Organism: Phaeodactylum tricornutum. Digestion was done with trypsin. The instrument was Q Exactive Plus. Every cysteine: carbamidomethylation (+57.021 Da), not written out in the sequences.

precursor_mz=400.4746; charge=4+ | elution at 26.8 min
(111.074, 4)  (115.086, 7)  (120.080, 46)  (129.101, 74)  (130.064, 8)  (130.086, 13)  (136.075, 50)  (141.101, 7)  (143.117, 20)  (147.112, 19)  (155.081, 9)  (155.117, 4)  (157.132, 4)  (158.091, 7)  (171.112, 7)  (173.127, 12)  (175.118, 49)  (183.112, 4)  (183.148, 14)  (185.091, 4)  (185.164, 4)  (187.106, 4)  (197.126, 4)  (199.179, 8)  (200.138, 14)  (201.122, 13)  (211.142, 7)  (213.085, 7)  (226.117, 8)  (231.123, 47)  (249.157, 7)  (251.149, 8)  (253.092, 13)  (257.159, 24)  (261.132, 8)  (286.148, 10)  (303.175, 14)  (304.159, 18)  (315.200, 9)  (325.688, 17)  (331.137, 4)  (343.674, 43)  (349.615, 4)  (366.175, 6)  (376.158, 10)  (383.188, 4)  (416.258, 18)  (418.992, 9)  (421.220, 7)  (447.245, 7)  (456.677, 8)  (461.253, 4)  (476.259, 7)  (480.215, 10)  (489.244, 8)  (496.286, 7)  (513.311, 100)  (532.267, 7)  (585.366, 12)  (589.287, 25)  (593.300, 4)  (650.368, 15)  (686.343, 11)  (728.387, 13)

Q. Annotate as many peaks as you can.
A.
y(1)	175.118
y(2)	303.175
y(3)	416.258
y(4)	513.311
y(4)++	257.159
y(5)	650.368
y(5)++	325.688
y(7)++	447.245
b(4)	480.215
b(5)	593.300
y(1)-NH3	158.091
y(2)-NH3	286.148
y(4)-NH3	496.286
a(2)	200.138
int(LHD)	366.175
int(HPIQ)	476.259

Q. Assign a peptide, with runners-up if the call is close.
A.
1. NLHDILDKHPIQR (confident)

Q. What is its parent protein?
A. Sulfhydryl oxidase (PHATRDRAFT_43224, B7FR17), residues 560 to 572.

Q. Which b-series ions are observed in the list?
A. b4 and b5.